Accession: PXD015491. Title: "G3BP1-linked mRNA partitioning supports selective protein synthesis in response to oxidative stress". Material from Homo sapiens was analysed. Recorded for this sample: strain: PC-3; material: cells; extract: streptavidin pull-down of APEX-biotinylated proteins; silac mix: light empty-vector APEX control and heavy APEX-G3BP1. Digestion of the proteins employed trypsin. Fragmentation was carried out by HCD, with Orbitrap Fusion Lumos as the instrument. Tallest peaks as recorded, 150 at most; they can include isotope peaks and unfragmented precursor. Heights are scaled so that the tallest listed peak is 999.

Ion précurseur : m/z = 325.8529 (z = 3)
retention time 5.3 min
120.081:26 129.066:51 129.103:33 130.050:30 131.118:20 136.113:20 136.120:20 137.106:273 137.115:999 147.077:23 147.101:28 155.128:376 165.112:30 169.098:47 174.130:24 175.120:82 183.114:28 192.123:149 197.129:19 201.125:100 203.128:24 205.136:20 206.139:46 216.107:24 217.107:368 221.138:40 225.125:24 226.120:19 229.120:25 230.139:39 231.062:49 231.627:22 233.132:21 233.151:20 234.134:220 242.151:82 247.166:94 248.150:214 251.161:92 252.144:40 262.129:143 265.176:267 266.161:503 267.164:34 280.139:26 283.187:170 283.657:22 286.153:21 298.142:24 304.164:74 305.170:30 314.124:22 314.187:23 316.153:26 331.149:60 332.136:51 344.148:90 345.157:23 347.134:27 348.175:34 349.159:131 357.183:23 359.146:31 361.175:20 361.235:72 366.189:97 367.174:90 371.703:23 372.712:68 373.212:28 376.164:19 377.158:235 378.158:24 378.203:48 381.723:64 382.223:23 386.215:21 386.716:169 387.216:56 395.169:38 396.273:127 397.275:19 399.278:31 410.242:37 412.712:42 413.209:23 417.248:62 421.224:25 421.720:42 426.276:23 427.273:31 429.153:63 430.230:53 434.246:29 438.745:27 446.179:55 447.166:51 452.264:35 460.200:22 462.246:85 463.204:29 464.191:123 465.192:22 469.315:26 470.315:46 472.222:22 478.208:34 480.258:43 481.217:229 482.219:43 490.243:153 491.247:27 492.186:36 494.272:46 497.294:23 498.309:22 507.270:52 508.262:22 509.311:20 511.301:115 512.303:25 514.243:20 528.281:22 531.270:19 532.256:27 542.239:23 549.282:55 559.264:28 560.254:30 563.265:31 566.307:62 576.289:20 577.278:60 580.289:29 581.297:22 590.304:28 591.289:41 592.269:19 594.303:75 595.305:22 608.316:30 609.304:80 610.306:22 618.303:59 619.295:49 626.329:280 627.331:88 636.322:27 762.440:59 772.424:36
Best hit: VNK(+8)DDIQK(+8)
Confidence: confident, 99%
Alternative assignments: none
Mods: a heavy SILAC label on K3 and a heavy SILAC label on K8 | Precursor error: +0.1 ppm | Backbone bonds with an ion: 7 of 7 | Measured neutral mass: 974.537 Da
Ions assigned:
* 155.128 = y1
* 283.187 = y2
* 396.273 = y3
* 511.301 = y4
* 626.329 = y5
* 762.440 = y6
* 381.723 = y6++
* 438.745 = y7++
* 233.132 = b4++
* 580.289 = b5
* 265.176 = y2-H2O
* 266.161 = y2-NH3
* 494.272 = y4-NH3
* 608.316 = y5-H2O
* 609.304 = y5-NH3
* 430.230 = y7-NH3++
* 563.265 = b5-NH3
* 344.148 = int. DDI
* 357.183 = int. DIQ
* 366.189 = int. NK(+8)D
* 367.174 = int. K(+8)DD
* 480.258 = int. K(+8)DDI
* 481.217 = int. NK(+8)DD
* 267.164 = y2-NH3 M+1
* 382.223 = y6++ M+1
* 397.275 = y3 M+1
* 482.219 = int. NK(+8)DD M+1
* 512.303 = y4 M+1
* 581.297 = b5 M+1
* 610.306 = y5-NH3 M+1
* 627.331 = y5 M+1